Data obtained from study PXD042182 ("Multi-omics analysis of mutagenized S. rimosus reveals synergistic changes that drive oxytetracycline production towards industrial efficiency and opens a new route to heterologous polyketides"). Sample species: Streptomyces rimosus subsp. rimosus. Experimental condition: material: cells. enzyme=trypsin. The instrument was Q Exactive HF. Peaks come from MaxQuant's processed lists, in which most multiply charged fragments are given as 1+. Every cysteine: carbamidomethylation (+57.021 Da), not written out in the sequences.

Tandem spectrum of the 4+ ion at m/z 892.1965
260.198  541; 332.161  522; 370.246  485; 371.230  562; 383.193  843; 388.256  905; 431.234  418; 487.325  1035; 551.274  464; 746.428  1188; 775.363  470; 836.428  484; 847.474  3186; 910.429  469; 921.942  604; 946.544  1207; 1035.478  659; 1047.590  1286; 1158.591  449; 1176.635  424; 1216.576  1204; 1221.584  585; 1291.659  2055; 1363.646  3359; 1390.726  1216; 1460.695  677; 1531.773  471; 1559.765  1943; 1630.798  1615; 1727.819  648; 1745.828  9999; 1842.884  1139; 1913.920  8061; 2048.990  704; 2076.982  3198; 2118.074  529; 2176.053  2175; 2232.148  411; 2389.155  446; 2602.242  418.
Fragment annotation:
260.198 → y2
332.161 → PAY internal
370.246 → y3-H2O
371.230 → y3-NH3
383.193 → PVAD internal
388.256 → y3
487.325 → y4
551.274 → b10++
746.428 → y6
836.428 → b8
847.474 → y7
921.942 → b17++
946.544 → y8
1047.590 → y9
1176.635 → y10
1216.576 → b11
1291.659 → y11
1363.646 → b12
1390.726 → y12
1460.695 → b13
1531.773 → a14
1559.765 → b14
1630.798 → b15
1727.819 → b16-H2O
1745.828 → b16
1842.884 → b17
1913.920 → b18
2048.990 → a19
2076.982 → b19
2176.053 → b20
2602.242 → b24-H2O
ID: LGHQDSVVHQDFPVADPAYVVDETVTCVVQIK (confident)
PTMs: only the fixed ones; Formula: C158H245N41O51S; Bonds covered: 21 of 31; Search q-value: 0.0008; Protein match: Leucine--tRNA ligase (leuS, A0ABY3Z6D1); Organism: Streptomyces rimosus; Residues whose order the peaks leave open: L1-V8, H9-Q10, C27-V28, I31-K32